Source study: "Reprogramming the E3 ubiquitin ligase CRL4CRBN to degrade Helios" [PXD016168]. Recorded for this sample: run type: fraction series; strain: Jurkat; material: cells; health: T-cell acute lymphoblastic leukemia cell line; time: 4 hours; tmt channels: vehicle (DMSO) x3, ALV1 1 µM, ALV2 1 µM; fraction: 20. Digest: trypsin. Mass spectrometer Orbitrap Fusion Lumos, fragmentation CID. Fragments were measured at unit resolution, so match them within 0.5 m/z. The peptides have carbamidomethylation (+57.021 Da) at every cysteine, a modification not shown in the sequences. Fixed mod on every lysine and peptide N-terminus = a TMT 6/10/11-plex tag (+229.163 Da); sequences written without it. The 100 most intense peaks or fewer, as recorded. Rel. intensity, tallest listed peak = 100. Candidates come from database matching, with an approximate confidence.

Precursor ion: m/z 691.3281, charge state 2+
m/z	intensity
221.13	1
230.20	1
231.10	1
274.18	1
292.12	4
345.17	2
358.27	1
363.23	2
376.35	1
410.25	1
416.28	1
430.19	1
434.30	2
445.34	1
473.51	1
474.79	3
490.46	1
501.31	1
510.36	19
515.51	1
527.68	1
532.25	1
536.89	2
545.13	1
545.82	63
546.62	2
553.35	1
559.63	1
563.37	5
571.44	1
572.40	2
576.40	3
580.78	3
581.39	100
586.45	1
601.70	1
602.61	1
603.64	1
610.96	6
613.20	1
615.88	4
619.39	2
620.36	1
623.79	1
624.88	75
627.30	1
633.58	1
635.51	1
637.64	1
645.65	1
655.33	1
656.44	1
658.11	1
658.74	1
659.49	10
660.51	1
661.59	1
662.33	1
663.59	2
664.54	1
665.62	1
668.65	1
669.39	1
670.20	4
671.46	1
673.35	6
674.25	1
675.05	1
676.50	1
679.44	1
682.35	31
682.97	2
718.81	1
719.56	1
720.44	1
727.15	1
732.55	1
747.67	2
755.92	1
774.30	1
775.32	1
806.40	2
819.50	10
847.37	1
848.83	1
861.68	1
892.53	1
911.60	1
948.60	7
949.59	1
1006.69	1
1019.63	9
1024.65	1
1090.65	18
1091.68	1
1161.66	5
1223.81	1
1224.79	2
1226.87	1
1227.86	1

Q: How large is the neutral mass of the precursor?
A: The m/z less the proton mass (1.00728), all multiplied by 2, is 1380.642 Da.

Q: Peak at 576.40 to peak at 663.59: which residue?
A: The observed gap, 87.19, agrees with the residue mass of serine (S), 87.03.

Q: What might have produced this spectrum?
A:
1) SQMSGVEAAASD - 99%

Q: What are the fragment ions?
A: 292.12 = y3, 434.30 = y5, 563.37 = y6, 576.40 = b3, 663.59 = b4, 664.54 = b4 isotope, 682.35 = p-18^2+, 819.50 = b6, 948.60 = b7, 949.59 = b7 isotope, 1019.63 = b8, 1090.65 = b9, 1091.68 = b9 isotope, 1161.66 = b10

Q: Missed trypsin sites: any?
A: None present.

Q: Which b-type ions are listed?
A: b3, b4, b6, b7, b8, b9 and b10.

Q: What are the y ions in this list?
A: y3, y5 and y6.